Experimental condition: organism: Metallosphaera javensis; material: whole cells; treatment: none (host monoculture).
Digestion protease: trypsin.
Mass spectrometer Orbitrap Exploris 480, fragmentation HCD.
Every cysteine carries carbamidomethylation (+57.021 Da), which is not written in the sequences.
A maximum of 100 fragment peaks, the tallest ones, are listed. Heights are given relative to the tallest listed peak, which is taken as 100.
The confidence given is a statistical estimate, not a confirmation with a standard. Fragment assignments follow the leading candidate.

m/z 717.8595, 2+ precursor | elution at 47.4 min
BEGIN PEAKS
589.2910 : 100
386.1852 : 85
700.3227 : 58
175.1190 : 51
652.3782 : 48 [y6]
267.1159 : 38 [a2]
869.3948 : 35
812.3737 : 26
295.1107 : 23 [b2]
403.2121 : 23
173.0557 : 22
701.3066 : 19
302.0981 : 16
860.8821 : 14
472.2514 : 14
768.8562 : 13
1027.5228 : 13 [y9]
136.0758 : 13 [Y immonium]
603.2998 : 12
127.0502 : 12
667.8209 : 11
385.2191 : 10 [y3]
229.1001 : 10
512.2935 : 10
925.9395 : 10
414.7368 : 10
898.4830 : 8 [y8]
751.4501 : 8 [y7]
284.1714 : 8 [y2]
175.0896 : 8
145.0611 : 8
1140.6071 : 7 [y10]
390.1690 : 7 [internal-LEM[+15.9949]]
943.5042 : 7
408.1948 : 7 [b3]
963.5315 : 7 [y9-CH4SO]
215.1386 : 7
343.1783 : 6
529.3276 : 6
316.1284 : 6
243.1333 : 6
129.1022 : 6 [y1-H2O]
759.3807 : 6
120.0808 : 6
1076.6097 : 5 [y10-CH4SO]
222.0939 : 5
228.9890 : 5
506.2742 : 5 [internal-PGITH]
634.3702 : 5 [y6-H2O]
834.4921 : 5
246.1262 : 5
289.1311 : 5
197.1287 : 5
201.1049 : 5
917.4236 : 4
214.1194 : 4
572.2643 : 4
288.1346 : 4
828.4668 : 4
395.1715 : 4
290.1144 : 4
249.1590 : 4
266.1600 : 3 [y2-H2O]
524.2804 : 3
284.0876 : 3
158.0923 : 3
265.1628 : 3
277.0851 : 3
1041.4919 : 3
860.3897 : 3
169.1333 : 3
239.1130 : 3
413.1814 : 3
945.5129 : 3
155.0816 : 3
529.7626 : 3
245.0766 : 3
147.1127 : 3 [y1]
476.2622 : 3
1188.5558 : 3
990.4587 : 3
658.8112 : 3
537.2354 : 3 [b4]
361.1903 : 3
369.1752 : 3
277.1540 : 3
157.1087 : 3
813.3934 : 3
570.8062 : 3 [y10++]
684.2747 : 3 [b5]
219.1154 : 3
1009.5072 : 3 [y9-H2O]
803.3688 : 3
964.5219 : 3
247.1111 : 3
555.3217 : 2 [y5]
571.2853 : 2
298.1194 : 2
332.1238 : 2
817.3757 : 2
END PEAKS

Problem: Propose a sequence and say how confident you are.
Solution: MYLEM[+15.9949]VPGITHK
Match confidence: 0.99
Other possibilities: none close

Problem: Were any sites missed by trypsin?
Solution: None.

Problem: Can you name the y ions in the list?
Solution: y1, y2, y3, y5, y6, y7, y8, y9 and y10.

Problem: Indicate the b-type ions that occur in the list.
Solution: b2, b3, b4 and b5.

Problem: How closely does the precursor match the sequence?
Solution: -0.2 ppm, based on a calculated m/z of 717.8596.